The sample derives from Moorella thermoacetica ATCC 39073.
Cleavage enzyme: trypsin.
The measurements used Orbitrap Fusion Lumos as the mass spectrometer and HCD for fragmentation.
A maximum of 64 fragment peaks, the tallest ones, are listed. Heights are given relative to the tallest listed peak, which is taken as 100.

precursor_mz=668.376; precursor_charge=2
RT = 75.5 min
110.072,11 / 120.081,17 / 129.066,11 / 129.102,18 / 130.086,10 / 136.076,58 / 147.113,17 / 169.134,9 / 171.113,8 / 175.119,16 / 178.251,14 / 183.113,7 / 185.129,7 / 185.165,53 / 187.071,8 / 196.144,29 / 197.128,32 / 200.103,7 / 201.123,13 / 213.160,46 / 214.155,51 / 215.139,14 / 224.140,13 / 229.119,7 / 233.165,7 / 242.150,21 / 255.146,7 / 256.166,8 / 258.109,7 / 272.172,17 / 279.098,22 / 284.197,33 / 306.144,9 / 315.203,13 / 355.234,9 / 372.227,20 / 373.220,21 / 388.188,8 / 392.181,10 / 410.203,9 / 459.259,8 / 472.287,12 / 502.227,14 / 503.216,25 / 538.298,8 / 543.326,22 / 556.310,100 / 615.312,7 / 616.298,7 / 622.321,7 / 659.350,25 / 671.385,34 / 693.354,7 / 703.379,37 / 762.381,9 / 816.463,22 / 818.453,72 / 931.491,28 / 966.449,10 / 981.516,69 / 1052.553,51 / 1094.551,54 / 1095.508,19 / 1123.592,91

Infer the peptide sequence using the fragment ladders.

Precursor m/z = 668.376, charge = 2+, neutral mass = 1334.737 Da.

The y-ion series, read from the C-terminus, with a start of 19.018 (water plus a proton):
y1 175.119: +156.101 = R
y2 272.172: +97.053 = P
y3 373.220: +101.048 = T
y4 472.287: +99.067 = V
y5 543.326: +71.039 = A
y6 671.385: +128.059 = Q
y7 818.453: +147.068 = F
y8 981.516: +163.063 = Y
y9 1052.553: +71.037 = A
y10 1123.592: +71.039 = A
Final y -> MH+: 212.15 = a mass that would fit L/I + V

With a proton (1.007) as the starting point, the b ladder from the N-terminus reads:
b2 213.160: +212.153 = a mass that would fit L/I + V
b3 284.197: +71.037 = A
b4 355.234: +71.037 = A

The steps fix [212.153 Da]AAYFQAVTPR, where a mass stands for residues that they leave open.

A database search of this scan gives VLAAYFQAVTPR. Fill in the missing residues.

VL weighs 212.152, for the gap of 212.153.
Its calculated mass is 1334.735 Da, and the precursor gives 1334.737.

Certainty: firm, 99%
Peak annotations: 120.081 is imm. F, 136.076 is imm. Y, 171.113 is int. AV, 175.119 is y1, 183.113 is int. VT-H2O, 185.129 is int. LA, 185.165 is a2, 200.103 is int. QA, 201.123 is int. VT, 213.160 is b2, 255.146 is y2-NH3, 256.166 is int. LAA, 272.172 is y2, 284.197 is b3, 306.144 is int. AAY, 355.234 is b4, 373.220 is y3, 472.287 is y4, 543.326 is y5, 671.385 is y6, 818.453 is y7, 981.516 is y8, 1052.553 is y9, 1123.592 is y10
Probable co-eluting peptide: QIYDLFPSGPAK [z=2] - 147.113 is y1, 242.150 is b2, 315.203 is y3, 372.227 is y4, 459.259 is y5, 556.310 is y6, 703.379 is y7, 816.463 is y8, 931.491 is y9, 1094.551 is y10